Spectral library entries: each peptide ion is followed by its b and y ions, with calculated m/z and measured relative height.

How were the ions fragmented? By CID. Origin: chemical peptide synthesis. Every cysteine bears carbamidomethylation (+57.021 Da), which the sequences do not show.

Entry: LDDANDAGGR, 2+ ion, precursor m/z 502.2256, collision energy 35
175.119 30 y1
229.118 35 b2
232.140 16 y2
238.117 1 y5 2+
289.162 51 y3
295.138 3 y6 2+
344.145 26 b3
360.199 72 y4
388.170 31 y8 2+
415.182 41 b4
445.684 44 y9 2+
475.226 65 y5
529.225 16 b5
589.269 73 y6
644.252 28 b6
660.306 40 y7
715.289 17 b7
772.311 6 b8
775.333 100 y8
829.332 19 b9
890.360 21 y9

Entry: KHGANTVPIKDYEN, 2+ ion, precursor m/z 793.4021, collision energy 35
262.103 1 y2
266.161 5 b2
323.183 1 b3
394.220 2 b4
403.219 1 b8 2+
425.167 5 y3
489.251 1 y8 2+
508.263 3 b5
523.809 1 b10 2+
540.194 2 y4
581.322 9 b11 2+
609.310 4 b6
632.314 1 y11 2+
662.854 13 b12 2+
668.289 18 y5
708.379 94 b7
727.375 55 b13 2+
729.355 96 y13 2+
781.373 2 y6
805.432 1 b8
878.425 100 y7
918.516 25 b9
977.494 7 y8
1046.611 12 b10
1078.542 4 y9
1161.637 14 b11
1192.584 3 y10
1263.622 2 y11
1320.643 19 y12
1324.701 3 b12
1453.743 1 b13
1457.702 1 y13

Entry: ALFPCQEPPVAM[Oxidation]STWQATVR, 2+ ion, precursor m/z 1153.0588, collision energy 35
332.197 1 b3
375.235 1 y3
429.250 1 b4
446.272 2 y4
574.331 3 y5
589.280 3 b5
717.339 3 b6
730.372 7 y13 2+
760.410 4 y6
846.381 19 b7
858.922 1 y15 2+
861.458 4 y7
938.938 1 y16 2+
943.434 1 b8
948.490 6 y8
987.464 100 y17 2+
1040.487 1 b9
1060.998 28 y18 2+
1095.525 5 y9
1117.540 2 y19 2+
1139.555 7 b10
1166.562 11 y10
1210.593 3 b11
1265.631 1 y11
1357.628 3 b12
1362.683 4 y12
1459.736 75 y13
1545.708 2 b14
1588.779 7 y14
1716.837 3 y15
1731.787 2 b15
1859.845 2 b16
1876.868 1 y16
1930.883 2 b17
1973.921 1 y17

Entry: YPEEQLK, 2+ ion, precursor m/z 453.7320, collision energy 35
147.113 3 y1
259.153 1 y4 2+
260.197 1 y2
261.123 6 b2
323.674 1 y5 2+
372.200 100 y6 2+
388.255 2 y3
390.166 2 b3
517.298 5 y4
519.209 1 b4
646.341 30 y5
647.267 13 b5
743.393 30 y6
760.351 3 b6

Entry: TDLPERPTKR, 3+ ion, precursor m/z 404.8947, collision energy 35
175.119 2 y1
217.082 19 b2
251.161 1 y4 2+
303.214 1 y2
329.211 5 y5 2+
330.166 13 b3
356.685 1 b6 2+
393.733 5 y6 2+
404.262 1 y3
405.211 1 b7 2+
427.219 1 b4
442.259 100 y7 2+
455.735 1 b8 2+
498.801 79 y8 2+
501.314 2 y4
556.261 19 b5
556.315 19 y9 2+
657.415 1 y5
712.362 1 b6
910.463 1 b8